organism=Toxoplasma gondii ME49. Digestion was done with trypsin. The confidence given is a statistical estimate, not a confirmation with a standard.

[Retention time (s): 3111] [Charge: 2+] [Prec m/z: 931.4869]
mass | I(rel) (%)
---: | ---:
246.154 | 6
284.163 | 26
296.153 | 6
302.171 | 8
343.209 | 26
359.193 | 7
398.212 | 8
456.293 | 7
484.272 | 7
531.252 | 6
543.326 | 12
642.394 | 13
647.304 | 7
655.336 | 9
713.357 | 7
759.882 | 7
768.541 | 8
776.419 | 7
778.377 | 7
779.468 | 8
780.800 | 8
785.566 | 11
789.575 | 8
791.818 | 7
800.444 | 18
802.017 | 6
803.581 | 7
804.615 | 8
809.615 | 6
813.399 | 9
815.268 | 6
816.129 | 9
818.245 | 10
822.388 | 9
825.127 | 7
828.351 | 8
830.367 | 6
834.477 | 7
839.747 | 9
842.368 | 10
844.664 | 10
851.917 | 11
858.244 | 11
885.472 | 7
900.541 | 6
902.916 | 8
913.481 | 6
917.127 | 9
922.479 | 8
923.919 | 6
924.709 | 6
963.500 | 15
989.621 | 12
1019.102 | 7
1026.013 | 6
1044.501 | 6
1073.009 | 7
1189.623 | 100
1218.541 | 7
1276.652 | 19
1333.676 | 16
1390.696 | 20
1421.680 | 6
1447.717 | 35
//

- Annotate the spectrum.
  - y2 +AR, 246.15
- y3 +P, 343.21
- y4 +L, 456.29
- y5 +S, 543.33
- y6 +V, 642.39
- y11, 1189.62
- y12 +S, 1276.65
- y13 +G, 1333.68
- y14 +G, 1390.70
- y15 +G, 1447.72
- b3 +LST, 302.17
- b3-H2O, 284.16
- b8-H2O, 655.34
- b11-H2O, 1044.50
- parent-H2O++, 922.48
- internal STLG, 359.19
- internal PEYSAV, 647.30

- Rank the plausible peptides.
  1. LSTLGGGSPEYSAVSLPAR [99%]

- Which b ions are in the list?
  b3.

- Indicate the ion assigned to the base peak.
  What appears at m/z 1189.623 is y11, namely the last 11 residues (PEYSAVSLPAR), charge 1+.

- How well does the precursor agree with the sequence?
  Calculation gives m/z 931.4863, hence an error of +0.6 ppm.

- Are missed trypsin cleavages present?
  No missed sites.